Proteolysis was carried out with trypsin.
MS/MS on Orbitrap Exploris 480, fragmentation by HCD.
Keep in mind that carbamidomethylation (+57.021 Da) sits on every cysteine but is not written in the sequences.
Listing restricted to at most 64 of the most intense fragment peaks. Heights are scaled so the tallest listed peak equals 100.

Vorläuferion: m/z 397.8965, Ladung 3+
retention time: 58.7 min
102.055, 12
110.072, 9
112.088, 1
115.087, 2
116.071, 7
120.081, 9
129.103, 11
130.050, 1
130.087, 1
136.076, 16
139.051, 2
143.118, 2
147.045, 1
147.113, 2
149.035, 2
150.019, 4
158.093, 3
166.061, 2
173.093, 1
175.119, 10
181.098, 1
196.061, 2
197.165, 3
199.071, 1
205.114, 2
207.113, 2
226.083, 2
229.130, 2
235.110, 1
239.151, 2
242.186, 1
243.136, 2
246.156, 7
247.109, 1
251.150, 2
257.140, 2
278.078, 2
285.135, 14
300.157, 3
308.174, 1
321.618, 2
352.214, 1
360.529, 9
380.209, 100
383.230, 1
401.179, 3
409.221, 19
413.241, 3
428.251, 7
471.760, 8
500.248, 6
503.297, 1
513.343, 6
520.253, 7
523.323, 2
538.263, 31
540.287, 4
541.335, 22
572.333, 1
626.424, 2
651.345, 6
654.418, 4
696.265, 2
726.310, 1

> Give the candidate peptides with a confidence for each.
KLGELLEYAR
How sure: near certain

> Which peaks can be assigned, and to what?
102.06  imm. E
112.09  imm. R-NH3
136.08  imm. Y
158.09  y1-NH3+
175.12  y1+
205.11  y3++
229.13  y2-NH3+
242.19  b2+
246.16  y2+
300.16  internal LGE
383.23  b7-H2O++
409.22  y3+
413.24  internal LGEL
428.25  b4+
513.34  a5+
520.25  y4-H2O+
523.32  b5-H2O+
538.26  y4+
541.34  b5+
626.42  a6+
651.35  y5+
654.42  b6+

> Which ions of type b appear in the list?
b2, b4, b5 and b6.

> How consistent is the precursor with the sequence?
m/z calculated: 397.8959. Resulting error: +1.5 ppm.